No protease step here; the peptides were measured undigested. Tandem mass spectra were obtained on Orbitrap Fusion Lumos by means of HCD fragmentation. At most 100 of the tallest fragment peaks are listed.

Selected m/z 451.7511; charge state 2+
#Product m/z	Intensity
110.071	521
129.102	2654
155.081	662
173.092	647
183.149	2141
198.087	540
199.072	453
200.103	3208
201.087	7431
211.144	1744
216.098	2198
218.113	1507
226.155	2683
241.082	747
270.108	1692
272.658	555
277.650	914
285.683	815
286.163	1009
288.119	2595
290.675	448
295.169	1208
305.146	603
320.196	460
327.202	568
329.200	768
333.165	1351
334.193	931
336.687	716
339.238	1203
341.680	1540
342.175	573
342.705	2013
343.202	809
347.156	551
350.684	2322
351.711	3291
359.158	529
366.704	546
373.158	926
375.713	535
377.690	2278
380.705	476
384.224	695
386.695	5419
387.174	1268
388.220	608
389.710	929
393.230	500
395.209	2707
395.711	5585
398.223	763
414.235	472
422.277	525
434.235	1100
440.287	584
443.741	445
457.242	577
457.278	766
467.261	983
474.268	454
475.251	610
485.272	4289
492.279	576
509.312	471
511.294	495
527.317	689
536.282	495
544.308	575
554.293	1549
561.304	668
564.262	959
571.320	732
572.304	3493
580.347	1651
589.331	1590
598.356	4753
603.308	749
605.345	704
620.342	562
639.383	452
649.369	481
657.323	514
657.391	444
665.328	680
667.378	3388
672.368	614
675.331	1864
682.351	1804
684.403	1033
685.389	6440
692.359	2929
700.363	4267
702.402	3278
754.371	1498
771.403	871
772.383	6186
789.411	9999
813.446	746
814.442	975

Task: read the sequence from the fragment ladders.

Taking the precursor at m/z 451.7511 with its charge of 2+, we get a neutral mass of 901.488 Da.

y ladder, starting at 19.018 for water plus a proton, read from the C-terminus:
y2 218.113: +199.095 = a gap that may be A + Q (this step gives no order)
y3 305.146: +87.033 = S
y ion 564.262: +259.116 = a gap that may be C + R, or K + M, or M + Q (this step gives no order)
y ion 692.359: +128.097 = K
y ion 789.411: +97.052 = P
Beyond the last y ion, up to the whole peptide (MH+): 113.08 = L/I

b-ion ladder, read starting at the N-terminus, from a single proton (1.007):
b2 211.144: +210.137 = a gap that may be L/I + P (this step gives no order)
b3 339.238: +128.094 = K
b4 440.287: +101.049 = T
b5 527.317: +87.030 = S
b6 598.356: +71.039 = A
b7 685.389: +87.033 = S
b8 813.446: +128.057 = Q
Last b -> MH+ - H2O (whole peptide): 71.04 = A

LPKTSASQA is the matched peptide, and its calculated mass is 901.487 Da. The steps do not tell L from I, so the letters chosen there are not shown by the ladders.

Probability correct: 0.99
What each peak is: 183.149 is a2 | 198.087 is int SQ-18 | 200.103 is y2-18 | 201.087 is y2-17 | 211.144 is b2 | 216.098 is int SQ | 218.113 is y2 | 226.155 is int PK | 288.119 is y3-17 | 290.675 is b6-18(2+) | 305.146 is y3 | 327.202 is int PKT | 334.193 is b7-18(2+) | 339.238 is b3 | 347.156 is int TSAS | 359.158 is y4-17 | 386.695 is y8-17(2+) | 388.220 is int KTSA | 395.209 is y8(2+) | 398.223 is b8-18(2+) | 414.235 is int PKTS | 422.277 is b4-18 | 440.287 is b4 | 485.272 is int PKTSA | 509.312 is b5-18 | 527.317 is b5 | 564.262 is y6 | 572.304 is int PKTSAS | 580.347 is b6-18 | 598.356 is b6 | 657.391 is a7 | 667.378 is b7-18 | 675.331 is y7-17 | 685.389 is b7 | 692.359 is y7 | 771.403 is y8-18 | 772.383 is y8-17 | 789.411 is y8 | 813.446 is b8